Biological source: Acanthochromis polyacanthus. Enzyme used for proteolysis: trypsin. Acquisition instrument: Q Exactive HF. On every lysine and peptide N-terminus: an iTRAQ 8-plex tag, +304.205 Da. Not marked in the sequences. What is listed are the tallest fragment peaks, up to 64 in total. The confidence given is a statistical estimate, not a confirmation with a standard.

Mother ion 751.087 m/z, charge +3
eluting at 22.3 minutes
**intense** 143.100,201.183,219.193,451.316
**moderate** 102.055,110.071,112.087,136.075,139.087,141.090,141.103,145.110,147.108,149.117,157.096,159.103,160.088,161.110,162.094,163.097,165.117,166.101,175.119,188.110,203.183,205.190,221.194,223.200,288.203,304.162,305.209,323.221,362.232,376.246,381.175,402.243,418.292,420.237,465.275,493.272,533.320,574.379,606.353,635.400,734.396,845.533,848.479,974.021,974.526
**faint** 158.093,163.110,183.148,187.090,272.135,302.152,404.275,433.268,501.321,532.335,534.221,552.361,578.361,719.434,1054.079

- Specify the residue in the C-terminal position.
  K, that is, lysine.

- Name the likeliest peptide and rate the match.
  GMIIETEGDRPLPSK - 0.99

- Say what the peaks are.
  451.316 y1; 305.209 whole tag; 362.232 b1; 493.272 b2; 635.400 y3; 606.353 b3; 845.533 y5; 848.479 b5; 465.275 a2; 112.087 immonium R-NH3; 102.055 immonium E; 501.321 y6++; 719.434 b4; 578.361 a3